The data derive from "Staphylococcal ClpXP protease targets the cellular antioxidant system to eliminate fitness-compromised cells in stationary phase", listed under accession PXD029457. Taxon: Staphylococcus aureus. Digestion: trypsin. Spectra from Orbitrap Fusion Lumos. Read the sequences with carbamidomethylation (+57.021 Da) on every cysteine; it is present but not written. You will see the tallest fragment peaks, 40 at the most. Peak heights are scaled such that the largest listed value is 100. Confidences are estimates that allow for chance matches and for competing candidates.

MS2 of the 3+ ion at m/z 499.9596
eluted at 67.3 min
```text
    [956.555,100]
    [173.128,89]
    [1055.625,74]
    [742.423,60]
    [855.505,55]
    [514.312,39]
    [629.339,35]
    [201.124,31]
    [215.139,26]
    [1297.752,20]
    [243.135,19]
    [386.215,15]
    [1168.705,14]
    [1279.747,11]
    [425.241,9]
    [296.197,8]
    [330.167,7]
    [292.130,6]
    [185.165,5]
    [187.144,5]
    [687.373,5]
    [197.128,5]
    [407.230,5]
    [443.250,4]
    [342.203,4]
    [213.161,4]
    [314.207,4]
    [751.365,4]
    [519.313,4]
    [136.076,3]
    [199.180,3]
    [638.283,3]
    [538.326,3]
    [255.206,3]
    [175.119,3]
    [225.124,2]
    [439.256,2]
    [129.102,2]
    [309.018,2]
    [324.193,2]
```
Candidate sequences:
- SLEIVTLLDKPNR - 0.99
PTMs: none
Chemical formula: C66H116N18O21
Backbone bonds with an ion: 10 of 12
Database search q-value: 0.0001
Species: Staphylococcus aureus
Order taken from the database: S1-L2, P11-N12
Fragment matches:
  175.119 y_1
  386.215 y_3
  514.312 y_4
  629.339 y_5
  742.423 y_6
  855.505 y_7
  956.555 y_8
  1055.625 y_9
  1168.705 y_10
  1297.752 y_11
  201.124 b_2
  330.167 b_3
  443.250 b_4
  519.313 y_9-H2O++
  1279.747 y_11-H2O
  425.241 b_4-H2O
  173.128 a_2
  185.165 internal IV-CO
  187.144 internal TL-CO
  197.128 internal TL-H2O
  213.161 internal IV
  215.139 internal TL
  225.124 internal LE-H2O
  243.135 internal LE
  296.197 internal IVT-H2O
  314.207 internal IVT
  324.193 internal EIV-H2O
  342.203 internal EIV